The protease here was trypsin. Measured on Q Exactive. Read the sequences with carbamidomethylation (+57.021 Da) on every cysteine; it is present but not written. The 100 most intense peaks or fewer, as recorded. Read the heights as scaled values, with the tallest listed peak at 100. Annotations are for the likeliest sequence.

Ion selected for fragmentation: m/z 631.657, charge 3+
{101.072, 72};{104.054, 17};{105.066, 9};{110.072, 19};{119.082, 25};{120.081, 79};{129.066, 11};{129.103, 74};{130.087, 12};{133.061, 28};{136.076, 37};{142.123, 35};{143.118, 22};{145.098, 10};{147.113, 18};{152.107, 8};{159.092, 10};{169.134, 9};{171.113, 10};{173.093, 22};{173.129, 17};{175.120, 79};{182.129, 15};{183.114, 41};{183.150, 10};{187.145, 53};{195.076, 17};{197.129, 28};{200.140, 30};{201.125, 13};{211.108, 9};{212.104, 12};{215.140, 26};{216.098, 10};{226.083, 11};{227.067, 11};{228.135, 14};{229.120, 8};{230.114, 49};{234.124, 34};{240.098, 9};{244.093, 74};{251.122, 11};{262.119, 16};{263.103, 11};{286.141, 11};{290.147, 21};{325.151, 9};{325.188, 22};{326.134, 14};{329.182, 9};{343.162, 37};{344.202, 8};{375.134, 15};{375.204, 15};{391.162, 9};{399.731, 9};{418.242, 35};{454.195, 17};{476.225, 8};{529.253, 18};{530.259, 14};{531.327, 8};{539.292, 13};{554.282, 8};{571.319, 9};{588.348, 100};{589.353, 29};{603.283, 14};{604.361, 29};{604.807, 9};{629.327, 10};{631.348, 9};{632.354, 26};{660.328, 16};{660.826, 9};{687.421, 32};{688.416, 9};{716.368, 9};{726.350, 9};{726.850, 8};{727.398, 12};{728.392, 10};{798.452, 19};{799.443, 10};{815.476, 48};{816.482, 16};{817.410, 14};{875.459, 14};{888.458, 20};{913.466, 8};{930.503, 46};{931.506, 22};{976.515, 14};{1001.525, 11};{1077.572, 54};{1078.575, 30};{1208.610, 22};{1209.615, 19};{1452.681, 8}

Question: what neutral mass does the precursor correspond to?
1891.949 Da. Working: subtract the proton mass 1.00728 from the m/z, then multiply by 3.

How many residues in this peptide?
16 amino acid residues.

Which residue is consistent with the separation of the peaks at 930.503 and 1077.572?
The gap is 147.069, which matches phenylalanine (F), residue mass 147.068.

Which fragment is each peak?
175.120 (y1 +R), 290.147 (y2 +D), 418.242 (y3 +K), 531.327 (y4 +I), 588.348 (y5 +G), 687.421 (y6 +V), 815.476 (y7 +Q), 930.503 (y8 +D), 1077.572 (y9 +F), 539.292 (y9 2+), 1208.610 (y10 +M), 604.807 (y10 2+), 726.350 (y12 2+ +DQ), 215.140 (b2 +IT), 571.319 (y5-NH3), 798.452 (y7-NH3), 399.731 (y7-NH3 2+), 660.328 (y11-NH3 2+), 197.129 (b2-H2O), 325.188 (b3-H2O), 187.145 (a2), 329.182 (int TQV), 343.162 (int QVD), 375.134 (int DQM), 391.162 (int FDQ), 101.072 (Q immonium), 104.054 (M immonium), 120.081 (F immonium), 589.353 (y5 13C), 660.826 (y11-NH3 2+ 13C), 726.850 (y12 2+ 13C), 816.482 (y7 13C), 931.506 (y8 13C), 1078.575 (y9 13C), 1209.615 (y10 13C)

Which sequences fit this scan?
ITQVDQMFDQVGIKDR (confidence 0.99)

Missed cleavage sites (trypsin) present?
The sequence shows 1: after K14.

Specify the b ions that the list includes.
b2.